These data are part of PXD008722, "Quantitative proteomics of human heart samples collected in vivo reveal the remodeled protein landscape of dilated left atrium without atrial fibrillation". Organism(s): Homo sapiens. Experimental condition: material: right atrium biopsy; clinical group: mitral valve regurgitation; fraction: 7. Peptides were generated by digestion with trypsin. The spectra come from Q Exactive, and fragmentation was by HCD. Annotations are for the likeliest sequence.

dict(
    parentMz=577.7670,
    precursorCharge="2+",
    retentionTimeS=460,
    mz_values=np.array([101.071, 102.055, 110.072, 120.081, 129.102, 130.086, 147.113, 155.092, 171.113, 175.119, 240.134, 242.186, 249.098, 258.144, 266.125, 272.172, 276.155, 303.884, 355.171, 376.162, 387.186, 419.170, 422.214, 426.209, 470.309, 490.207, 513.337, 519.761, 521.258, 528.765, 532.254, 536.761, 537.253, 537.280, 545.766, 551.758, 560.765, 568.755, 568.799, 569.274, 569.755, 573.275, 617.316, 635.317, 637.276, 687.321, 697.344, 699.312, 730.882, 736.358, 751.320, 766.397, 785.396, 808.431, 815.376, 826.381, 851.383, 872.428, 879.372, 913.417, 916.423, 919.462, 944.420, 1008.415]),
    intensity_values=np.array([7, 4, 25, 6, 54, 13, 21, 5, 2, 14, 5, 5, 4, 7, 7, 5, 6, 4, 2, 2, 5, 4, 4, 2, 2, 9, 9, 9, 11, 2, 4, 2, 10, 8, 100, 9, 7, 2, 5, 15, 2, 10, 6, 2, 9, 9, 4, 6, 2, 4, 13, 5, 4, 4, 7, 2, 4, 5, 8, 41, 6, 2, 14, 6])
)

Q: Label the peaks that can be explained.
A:
Q immonium: 101.071
E immonium: 102.055
F immonium: 120.081
y1-H2O: 129.102
y1-NH3: 130.086
y1: 147.113
y2-H2O: 258.144
y2: 276.155
b3-CH4SO: 355.171
b6^2: 376.162
y3-NH3: 387.186
b3: 419.170
b4-CH4SO: 426.209
b4: 490.207
precursor-CH4SO^2: 545.766
precursor-H2O^2: 568.755
b5-CH4SO: 573.275
b5: 637.276
b6-CH4SO: 687.321
y6: 736.358
b6: 751.320
b7-CH4SO: 815.376
y7: 851.383
b7: 879.372
b8-CH4SO: 944.420
b8: 1008.415

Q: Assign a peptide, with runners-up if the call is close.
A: RM(+15.99)DAFNQEK [99%]

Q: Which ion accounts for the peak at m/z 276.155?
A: mz=276.155; ion=y2; description=the last 2 residues (EK), charge 1+

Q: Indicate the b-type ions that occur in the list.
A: b3, b4, b5, b6, b7 and b8.

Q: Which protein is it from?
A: Bridging integrator 3 (BIN3, Q9NQY0), residues 91 to 99.

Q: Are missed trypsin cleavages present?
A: 1 missed: after R1.